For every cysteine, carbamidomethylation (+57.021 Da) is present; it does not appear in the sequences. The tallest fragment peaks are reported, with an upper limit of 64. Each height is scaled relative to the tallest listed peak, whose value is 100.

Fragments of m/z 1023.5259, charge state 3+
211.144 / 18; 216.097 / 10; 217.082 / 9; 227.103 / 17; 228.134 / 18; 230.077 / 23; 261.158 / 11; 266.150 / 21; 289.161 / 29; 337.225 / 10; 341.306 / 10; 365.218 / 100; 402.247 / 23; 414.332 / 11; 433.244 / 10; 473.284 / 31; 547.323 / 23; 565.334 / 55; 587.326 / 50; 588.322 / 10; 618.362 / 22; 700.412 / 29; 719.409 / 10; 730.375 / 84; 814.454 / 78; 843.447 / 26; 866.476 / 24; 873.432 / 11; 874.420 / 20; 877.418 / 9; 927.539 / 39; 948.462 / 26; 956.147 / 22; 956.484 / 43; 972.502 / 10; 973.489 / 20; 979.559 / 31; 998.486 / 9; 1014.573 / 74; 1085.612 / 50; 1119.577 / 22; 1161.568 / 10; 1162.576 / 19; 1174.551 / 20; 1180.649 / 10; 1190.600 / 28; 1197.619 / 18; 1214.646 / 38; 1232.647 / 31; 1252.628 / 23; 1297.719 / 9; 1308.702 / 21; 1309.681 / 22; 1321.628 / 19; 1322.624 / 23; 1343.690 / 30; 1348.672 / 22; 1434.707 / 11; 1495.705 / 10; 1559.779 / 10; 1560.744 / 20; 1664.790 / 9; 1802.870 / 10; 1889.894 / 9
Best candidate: TVPPAVPGVTFLSGGQ[+0.9840]SEEEASLNLNAINR 0.75; else TVPPAVPGVTFLSGGQSEEEASLNLNAINR with an M+1 precursor 0.10
Source protein: Fructose-bisphosphate aldolase C (Aldoc, P05063)
Location: 260-289
Species: Mus musculus
Neutral mass: 3067.556 Da
Ion assignments for the first candidate: 217.082 (Q[+0.9840]S internal) | 228.134 (LN internal) | 266.150 (PPA internal) | 289.161 (y2) | 365.218 (VPPA internal) | 402.247 (y3) | 473.284 (y4) | 547.323 (b6-18) | 565.334 (b6) | 587.326 (y5) | 700.412 (y6) | 719.409 (b8) | 814.454 (y7) | 873.432 (y16^2+) | 927.539 (y8) | 1014.573 (y9) | 1085.612 (y10) | 1197.619 (y11-17) | 1214.646 (y11) | 1252.628 (y24^2+) | 1343.690 (y12) | 1434.707 (y28^2+) | 1559.779 (y14) | 1802.870 (y17) | 1889.894 (y18)

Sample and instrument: The analysed material came from Mus musculus. The sample: genotype: wild type. The peptides come from proteins digested with trypsin. For these measurements the instrument was Q Exactive Plus and fragmentation was done by HCD.